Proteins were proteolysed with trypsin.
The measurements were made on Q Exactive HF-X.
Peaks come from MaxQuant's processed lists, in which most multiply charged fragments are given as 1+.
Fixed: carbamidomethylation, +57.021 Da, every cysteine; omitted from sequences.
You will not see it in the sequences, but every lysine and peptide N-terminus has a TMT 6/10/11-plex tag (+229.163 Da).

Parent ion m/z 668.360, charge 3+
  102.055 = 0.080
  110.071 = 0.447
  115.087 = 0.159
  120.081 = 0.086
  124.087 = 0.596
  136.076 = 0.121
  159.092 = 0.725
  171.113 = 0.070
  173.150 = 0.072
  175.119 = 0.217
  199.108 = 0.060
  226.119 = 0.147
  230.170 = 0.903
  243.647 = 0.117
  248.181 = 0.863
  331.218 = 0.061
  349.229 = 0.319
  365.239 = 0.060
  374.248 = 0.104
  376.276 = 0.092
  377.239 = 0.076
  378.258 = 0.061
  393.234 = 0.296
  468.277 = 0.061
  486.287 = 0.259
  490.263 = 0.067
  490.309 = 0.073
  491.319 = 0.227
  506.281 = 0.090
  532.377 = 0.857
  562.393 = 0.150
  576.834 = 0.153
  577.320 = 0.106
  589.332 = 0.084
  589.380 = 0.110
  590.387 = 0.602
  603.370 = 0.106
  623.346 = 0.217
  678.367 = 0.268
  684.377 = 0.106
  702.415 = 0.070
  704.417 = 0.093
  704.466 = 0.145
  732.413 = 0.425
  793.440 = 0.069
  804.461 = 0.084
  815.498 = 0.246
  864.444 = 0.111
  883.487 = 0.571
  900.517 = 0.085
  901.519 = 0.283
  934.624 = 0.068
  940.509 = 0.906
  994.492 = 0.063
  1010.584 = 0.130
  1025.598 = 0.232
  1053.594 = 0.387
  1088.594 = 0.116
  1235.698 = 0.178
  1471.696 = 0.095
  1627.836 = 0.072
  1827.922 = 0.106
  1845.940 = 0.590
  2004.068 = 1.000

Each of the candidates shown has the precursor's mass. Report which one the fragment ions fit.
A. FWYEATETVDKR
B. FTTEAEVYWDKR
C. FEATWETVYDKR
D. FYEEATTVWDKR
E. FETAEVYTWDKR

(C)
b and y ions with a match: 4 for A, 4 for B, 9 for C, 4 for D and 6 for E.

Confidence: 99%
Assigned peaks: 102.055 -> E immonium; 120.081 -> F immonium; 136.076 -> Y immonium; 159.092 -> W immonium; 175.119 -> y1; 230.170 -> cleaved tag; 377.239 -> b1; 506.281 -> b2; 532.377 -> y2; 577.320 -> b3; 678.367 -> b4; 793.440 -> y4-17; 864.444 -> b5; 1010.584 -> y6; 1471.696 -> b10